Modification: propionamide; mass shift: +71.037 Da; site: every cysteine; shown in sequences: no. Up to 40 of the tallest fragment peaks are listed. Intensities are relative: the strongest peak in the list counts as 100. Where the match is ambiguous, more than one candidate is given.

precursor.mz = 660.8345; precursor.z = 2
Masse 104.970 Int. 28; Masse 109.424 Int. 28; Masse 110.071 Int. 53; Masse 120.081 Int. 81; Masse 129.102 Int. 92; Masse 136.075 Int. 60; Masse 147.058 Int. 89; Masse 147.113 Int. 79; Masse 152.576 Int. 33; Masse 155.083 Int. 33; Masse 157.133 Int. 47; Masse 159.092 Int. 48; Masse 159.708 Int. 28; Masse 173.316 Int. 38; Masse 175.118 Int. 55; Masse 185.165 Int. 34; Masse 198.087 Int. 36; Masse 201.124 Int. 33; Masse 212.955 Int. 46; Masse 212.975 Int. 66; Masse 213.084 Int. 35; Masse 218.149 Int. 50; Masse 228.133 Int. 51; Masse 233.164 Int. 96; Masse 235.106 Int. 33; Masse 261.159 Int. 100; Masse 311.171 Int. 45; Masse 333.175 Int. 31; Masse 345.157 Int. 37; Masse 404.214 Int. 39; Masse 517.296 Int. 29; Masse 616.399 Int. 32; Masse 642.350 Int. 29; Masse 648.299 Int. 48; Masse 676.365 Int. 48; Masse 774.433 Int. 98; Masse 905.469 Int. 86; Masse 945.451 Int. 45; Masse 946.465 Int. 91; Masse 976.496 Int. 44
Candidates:
* IGCAMSGLIADAK (99%)
Modifications: only the fixed ones
Chemical formula: C55H97N15O18S2
Monoisotopic mass: 1319.6577 Da
Precursor mass error: -2.5 ppm
Intensity explained: 30%
Backbone bonds with an ion: 8 of 12
Organism: Bos taurus
Measured neutral mass: 1319.654 Da
Order taken from the database: I1-C3, S6-L8
Fragment annotation: 774.433 -> y8+, 129.102 -> y1-H2O+, 905.469 -> y9+, 147.113 -> y1+, 218.149 -> y2+, 976.496 -> y10+, 404.214 -> y4+, 345.157 -> b3+, 201.124 -> y2-NH3+, 333.175 -> y3+, 517.296 -> y5+

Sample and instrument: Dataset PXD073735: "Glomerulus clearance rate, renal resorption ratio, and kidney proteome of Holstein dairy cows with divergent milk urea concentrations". Origin (species): Bos taurus. Proteins were digested with trypsin. Instrument for these spectra: Q Exactive HF.